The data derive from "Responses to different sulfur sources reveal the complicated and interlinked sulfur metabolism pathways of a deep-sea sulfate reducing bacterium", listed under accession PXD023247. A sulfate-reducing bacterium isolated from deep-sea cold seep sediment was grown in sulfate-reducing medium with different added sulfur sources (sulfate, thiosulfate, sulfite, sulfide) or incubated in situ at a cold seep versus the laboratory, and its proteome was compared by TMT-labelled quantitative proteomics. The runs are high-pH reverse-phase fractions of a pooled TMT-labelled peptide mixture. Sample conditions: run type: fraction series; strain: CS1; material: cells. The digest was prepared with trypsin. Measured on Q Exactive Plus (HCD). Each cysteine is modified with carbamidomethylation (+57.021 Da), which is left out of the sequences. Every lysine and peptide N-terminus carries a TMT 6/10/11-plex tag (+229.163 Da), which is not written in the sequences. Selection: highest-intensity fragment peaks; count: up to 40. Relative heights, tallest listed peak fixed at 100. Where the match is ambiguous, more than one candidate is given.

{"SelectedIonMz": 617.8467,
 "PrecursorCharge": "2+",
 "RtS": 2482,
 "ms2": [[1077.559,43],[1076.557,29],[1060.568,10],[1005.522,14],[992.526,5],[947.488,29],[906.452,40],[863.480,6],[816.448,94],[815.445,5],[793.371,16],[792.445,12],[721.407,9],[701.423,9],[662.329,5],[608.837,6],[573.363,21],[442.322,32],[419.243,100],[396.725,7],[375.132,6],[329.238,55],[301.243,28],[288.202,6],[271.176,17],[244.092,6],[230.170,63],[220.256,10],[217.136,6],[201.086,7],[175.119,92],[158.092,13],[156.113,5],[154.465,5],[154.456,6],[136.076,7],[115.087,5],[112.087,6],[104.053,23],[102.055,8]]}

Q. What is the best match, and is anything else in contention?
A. VIMQDMLR (0.99)

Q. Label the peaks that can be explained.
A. 175.119 y1; 288.202 y2; 419.243 y3; 662.329 y5; 793.371 y6; 906.452 y7; 329.238 b1; 442.322 b2; 573.363 b3; 701.423 b4; 816.448 b5; 947.488 b6; 1060.568 b7; 158.092 y1-NH3; 271.176 y2-NH3; 301.243 a1; 608.837 precursor-H2O^2; 244.092 int. QD; 375.132 int. MQD; 104.053 imm(M); 112.087 imm(R-NH3); 230.170 cleaved tag

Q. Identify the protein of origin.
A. 2,3-bisphosphoglycerate-independent phosphoglycerate mutase (gpmI, A0ABX6NBA1), residues 77 to 84.